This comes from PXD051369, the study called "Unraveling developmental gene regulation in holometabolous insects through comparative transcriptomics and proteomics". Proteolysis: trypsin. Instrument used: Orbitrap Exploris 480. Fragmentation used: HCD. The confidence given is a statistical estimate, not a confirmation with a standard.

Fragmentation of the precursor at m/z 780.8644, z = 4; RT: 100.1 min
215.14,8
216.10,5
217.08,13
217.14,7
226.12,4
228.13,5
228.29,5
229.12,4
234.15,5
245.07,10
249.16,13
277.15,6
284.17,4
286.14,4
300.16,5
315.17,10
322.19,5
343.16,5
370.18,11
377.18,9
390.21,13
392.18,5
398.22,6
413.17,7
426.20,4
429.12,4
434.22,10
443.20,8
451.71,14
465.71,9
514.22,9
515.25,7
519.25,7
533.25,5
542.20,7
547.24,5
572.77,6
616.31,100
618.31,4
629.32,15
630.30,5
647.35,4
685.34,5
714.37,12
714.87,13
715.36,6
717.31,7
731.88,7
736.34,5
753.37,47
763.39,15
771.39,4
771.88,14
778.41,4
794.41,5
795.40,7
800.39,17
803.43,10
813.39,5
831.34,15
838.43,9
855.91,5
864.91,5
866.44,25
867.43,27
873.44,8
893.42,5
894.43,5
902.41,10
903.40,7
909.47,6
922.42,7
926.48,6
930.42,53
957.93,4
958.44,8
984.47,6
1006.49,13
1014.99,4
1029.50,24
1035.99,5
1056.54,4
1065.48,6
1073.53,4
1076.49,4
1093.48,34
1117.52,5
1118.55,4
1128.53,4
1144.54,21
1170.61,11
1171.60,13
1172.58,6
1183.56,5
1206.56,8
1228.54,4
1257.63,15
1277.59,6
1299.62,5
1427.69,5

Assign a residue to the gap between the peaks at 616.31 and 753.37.
Here the gap is 137.06, a match for histidine (H) with its residue mass of 137.06.

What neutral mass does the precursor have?
3119.428 Da, where the mass equals 4 times (m/z − 1.00728).

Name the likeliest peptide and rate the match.
FLHGM[Oxidation]DNVYLADEGN[Deamidated]GIIDYLHPEGTGR - 0.95

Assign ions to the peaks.
GTG internal = 216.10, DE-CO internal = 217.08, ID internal = 229.12, DE internal = 245.07, YL-CO internal = 249.16, YL internal = 277.15, N[Deamidated]GI internal = 286.14, LAD internal = 300.16, GN[Deamidated]GI internal = 343.16, y7++ = 377.18, y4 = 390.21, IDY internal = 392.18, b3 = 398.22, b8++ = 465.71, y9++ = 515.25, y5 = 519.25, b9++ = 547.24, y10++ = 572.77, y6 = 616.31, y11++ = 629.32, b11-H2O++ = 630.30, y13++ = 714.37, y13++ isotope = 714.87, b6 = 717.31, y7-NH3 = 736.34, y7 = 753.37, y14++ = 771.88, y15++ = 800.39, b7 = 831.34, y16-H2O++ = 855.91, y16++ = 864.91, y8 = 866.44, a8 = 902.41, y17++ = 922.42, b8 = 930.42, y18++ = 957.93, y18++ isotope = 958.44, y9 = 1029.50, a9 = 1065.48, b9 = 1093.48, y10 = 1144.54, b10 = 1206.56, y11 = 1257.63, b11 = 1277.59